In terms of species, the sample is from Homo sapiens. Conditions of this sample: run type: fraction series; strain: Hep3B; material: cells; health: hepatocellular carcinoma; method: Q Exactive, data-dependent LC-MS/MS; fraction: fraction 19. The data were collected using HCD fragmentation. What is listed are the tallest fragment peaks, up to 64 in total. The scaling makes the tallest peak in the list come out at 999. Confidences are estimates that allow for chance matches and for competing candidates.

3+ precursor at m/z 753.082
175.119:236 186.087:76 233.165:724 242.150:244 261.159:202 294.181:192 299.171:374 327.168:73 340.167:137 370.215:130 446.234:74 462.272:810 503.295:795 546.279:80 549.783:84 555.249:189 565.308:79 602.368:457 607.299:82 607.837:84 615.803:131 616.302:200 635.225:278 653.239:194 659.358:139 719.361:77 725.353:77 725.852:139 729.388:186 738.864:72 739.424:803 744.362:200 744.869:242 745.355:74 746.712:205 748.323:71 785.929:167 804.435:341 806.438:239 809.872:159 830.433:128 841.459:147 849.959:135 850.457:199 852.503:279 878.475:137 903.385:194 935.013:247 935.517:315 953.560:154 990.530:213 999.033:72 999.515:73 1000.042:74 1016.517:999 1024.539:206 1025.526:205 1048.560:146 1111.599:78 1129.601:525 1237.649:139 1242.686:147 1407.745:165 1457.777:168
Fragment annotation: y2 at 294.181 | y4 at 462.272 | y7 at 804.435 | y9 at 1016.517 | y10 at 1129.601 | y10(2+) at 565.308 | y11 at 1242.686 | y13 at 1457.777 | y13(2+) at 729.388 | y14(2+) at 785.929 | y15(2+) at 849.959 | y17(2+) at 935.013 | y18(2+) at 999.033 | b2 at 261.159 | b4 at 446.234 | y15-NH3(2+) at 841.459 | y18-NH3(2+) at 990.530 | b10-NH3 at 1111.599 | a2 at 233.165 | LQG internal at 299.171 | PDARD internal at 555.249 | y15(2+) 13C at 850.457 | y17(2+) 13C at 935.517
Putative peptide: FLQGIQLNTILPDARDPAFK [99%]
PTMs: none
Formula: C104H165N27O29
Matched intensity: 46%
Bond coverage: 12 of 19
Protein: Lysosome-associated membrane glycoprotein 1 (LAMP1, P11279)
Protein positions: 300-319
Species: Homo sapiens
Precursor neutral mass: 2256.224 Da
Residues the ladder does not order: F1-L2, N8-T9, P12-D13, A14-D16, P17-A18, F19-K20